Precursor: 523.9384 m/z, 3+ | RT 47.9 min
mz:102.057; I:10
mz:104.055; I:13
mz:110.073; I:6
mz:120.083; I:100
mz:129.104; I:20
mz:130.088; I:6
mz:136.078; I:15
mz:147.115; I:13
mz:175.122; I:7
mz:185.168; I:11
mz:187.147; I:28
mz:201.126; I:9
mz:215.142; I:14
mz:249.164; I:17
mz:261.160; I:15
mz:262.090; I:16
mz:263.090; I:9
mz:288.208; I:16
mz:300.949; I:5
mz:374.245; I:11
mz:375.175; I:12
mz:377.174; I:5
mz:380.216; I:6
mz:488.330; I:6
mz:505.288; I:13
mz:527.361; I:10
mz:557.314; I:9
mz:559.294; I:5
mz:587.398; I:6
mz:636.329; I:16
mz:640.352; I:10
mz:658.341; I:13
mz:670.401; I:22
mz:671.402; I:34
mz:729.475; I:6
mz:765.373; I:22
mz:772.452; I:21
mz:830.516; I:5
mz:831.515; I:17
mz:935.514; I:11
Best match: KNVTNTFEMMLNK - firm, 99%
PTMs: none; Precursor error: +15.5 ppm; Cleavages seen: 7 of 12; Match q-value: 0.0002; Protein match: Glutamate 5-kinase (proB, A0A1D2KX62); Organism: Brochothrix thermosphacta
Ion assignments:
120.083  F immonium
765.373  y6
129.104  y1-H2O
636.329  y5
261.160  y2
104.055  M immonium
147.115  y1
505.288  y4
374.245  y3
640.352  b6-H2O
102.057  E immonium
201.126  internal VT
557.314  b5
263.090  internal MM
130.088  y1-NH3

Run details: Sample details: material: bacterial cells; medium: meat simulation medium; time: exponential growth phase. The proteins underwent trypsin digestion. Fragmentation by HCD; spectra measured on Q Exactive HF-X.